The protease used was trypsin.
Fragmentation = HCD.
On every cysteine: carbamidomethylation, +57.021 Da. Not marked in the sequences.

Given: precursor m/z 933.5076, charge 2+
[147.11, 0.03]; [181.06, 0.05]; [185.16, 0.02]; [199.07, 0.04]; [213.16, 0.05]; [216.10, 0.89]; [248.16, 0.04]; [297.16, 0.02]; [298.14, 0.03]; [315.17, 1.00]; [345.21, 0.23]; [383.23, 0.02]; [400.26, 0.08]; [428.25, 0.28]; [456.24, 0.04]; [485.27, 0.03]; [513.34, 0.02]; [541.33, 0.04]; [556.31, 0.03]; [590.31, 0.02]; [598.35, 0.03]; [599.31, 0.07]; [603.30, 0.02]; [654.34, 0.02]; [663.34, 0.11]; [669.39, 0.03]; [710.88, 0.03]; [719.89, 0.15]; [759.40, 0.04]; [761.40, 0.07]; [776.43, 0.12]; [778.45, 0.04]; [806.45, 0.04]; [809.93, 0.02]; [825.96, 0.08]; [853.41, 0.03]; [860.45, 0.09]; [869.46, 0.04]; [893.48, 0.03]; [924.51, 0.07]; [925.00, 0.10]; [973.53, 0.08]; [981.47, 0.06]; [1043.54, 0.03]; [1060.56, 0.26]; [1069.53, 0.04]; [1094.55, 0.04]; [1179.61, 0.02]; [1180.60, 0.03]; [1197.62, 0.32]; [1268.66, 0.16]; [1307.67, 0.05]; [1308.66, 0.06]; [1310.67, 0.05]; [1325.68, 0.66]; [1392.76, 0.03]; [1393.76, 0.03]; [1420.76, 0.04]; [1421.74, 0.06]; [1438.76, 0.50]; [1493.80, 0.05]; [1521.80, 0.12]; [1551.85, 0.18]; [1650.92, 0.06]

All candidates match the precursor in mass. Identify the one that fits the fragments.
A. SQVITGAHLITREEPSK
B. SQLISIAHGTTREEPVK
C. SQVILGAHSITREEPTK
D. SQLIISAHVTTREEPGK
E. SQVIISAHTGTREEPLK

Chosen: C (SQVILGAHSITREEPTK). Match counts for b and y ions: 11 for A, 5 for B, 31 for C, 5 for D and 14 for E.

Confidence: 99%
Fragment ions:
147.11	y1
185.16	internal VI-28
199.07	b2-17
213.16	internal VI
216.10	b2
248.16	y2
297.16	b3-18
298.14	b3-17
315.17	b3
345.21	y3
400.26	a4
428.25	b4
456.24	y4-18
513.34	a5
541.33	b5
590.31	y10-18^2
598.35	b6
599.31	y10^2
603.30	y5
654.34	y12-18^2
663.34	y12^2
669.39	b7
710.88	y13-18^2
719.89	y13^2
759.40	y6
761.40	b14^2
776.43	y14^2
778.45	a8
806.45	b8
809.93	b15^2
825.96	y15^2
860.45	y7
893.48	b9
924.51	precursor-18^2
925.00	precursor-17^2
973.53	y8
1043.54	y9-17
1060.56	y9
1179.61	y10-18
1180.60	y10-17
1197.62	y10
1268.66	y11
1307.67	y12-18
1308.66	y12-17
1325.68	y12
1392.76	b13
1393.76	b13+i
1420.76	y13-18
1421.74	y13-17
1438.76	y13
1493.80	a14
1521.80	b14
1551.85	y14
1650.92	y15